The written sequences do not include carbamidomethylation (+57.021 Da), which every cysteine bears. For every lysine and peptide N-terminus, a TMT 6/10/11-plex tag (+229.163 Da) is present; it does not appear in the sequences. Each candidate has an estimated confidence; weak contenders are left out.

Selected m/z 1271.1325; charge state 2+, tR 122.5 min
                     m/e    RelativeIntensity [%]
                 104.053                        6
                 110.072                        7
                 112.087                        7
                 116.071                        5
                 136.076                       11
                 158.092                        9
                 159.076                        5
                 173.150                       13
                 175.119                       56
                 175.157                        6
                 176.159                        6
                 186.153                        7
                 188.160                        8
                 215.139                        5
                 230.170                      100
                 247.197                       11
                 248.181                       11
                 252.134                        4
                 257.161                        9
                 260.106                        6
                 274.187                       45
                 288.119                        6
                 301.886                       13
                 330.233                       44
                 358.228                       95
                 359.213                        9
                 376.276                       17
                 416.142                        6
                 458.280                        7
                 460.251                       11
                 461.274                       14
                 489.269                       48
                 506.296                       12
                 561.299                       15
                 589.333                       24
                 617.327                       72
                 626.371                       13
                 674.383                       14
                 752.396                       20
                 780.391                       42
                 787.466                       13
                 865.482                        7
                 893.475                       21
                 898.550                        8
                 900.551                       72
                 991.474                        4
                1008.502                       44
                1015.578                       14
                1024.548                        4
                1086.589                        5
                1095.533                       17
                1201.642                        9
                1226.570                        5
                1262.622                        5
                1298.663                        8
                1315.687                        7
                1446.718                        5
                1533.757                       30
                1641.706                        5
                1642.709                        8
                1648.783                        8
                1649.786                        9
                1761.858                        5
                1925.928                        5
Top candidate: QMQYLDSMNGEDLLLTGEVR - very strong
Molecular formula: C105[13C]4H178N27[15N]O37S2 | Calculated mass: 2540.2454 Da | Explained intensity: 85% | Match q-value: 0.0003 | Source protein: Ubiquinol-cytochrome c reductase complex assembly factor 1 (Uqcc1, Q9CWU6) | Position in protein: 251-270 | Protein's organism: Mus musculus | Neutral mass: 2540.250 Da
Interpreted peaks: 104.05 imm M | 112.09 imm R-NH3 | 136.08 imm Y | 158.09 y1-NH3 | 159.08 internal-TG | 175.12 y1 | 215.14 internal-LT | 230.17 whole tag | 257.16 y2-NH3 | 260.11 internal-MQ | 274.19 y2 | 288.12 internal-TGE | 330.23 a1 | 358.23 b1 | 416.14 internal-NGED | 460.25 y4 | 461.27 a2 | 489.27 b2 | 561.30 y5 | 589.33 a3 | 617.33 b3 | 674.38 y6 | 752.40 a4 | 780.39 b4 | 787.47 y7 | 865.48 a5 | 893.48 b5 | 900.55 y8 | 991.47 b6-NH3 | 1008.50 b6 | 1015.58 y9 | 1095.53 b7 | 1201.64 y11 | 1226.57 b8 | 1262.62 p-NH3++ | 1298.66 y12-NH3 | 1315.69 y12 | 1446.72 y13 | 1533.76 y14 | 1641.71 b12 | 1642.71 b12 13C | 1648.78 y15 | 1649.79 y15 13C | 1761.86 y16

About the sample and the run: Biological source: Mus musculus. Conditions of this sample: material: heart; mixed conditions: sexes and strains or genotypes in one TMT set; fraction: 3. Cleavage enzyme: trypsin. Instrument: Q Exactive HF; fragmentation: HCD.